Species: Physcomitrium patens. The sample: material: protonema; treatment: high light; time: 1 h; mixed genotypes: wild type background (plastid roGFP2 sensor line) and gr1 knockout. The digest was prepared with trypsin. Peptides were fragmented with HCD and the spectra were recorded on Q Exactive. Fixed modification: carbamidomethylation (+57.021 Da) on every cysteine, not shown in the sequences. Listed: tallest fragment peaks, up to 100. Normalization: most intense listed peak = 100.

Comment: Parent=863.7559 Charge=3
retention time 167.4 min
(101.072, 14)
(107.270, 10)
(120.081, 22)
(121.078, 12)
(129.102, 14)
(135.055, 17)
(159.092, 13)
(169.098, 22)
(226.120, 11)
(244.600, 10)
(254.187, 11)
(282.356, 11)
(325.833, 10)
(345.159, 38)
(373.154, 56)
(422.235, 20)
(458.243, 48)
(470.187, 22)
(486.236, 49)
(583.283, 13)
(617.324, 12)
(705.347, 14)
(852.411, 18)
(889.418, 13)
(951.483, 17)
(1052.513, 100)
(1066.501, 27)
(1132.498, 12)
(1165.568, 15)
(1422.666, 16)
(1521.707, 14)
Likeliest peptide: M[+15.9949]GPAIPDAGELVEQVDVFDDAEKK (strong)
Molecular formula: C112H177N27O41S; Calculated monoisotopic mass: 2588.2316 Da; Precursor mass error: +5.5 ppm; Explained intensity: 76%; Cleavages seen: 9 of 23; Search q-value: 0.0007; Protein match: Bet v I/Major latex protein domain-containing protein (LOC112284867, A0A7I4E8Q7); Organism: Physcomitrium patens; Neutral mass: 2588.246 Da; Stretches of unproven order: M1-A4, D7-V12, E13-Q14, D19-K24
Matched peaks: 1052.513 = y19++, 373.154 = b4, 486.236 = b5, 458.243 = a5, 345.159 = a4, 1066.501 = y9, 169.098 = internal-PA, 120.081 = imm(F), 470.187 = internal-PDAGE, 852.411 = y7, 951.483 = y8, 1422.666 = y12, 1165.568 = y10, 129.102 = y1-H2O, 101.072 = imm(Q), 705.347 = y6, 583.283 = b6, 226.120 = internal-GPA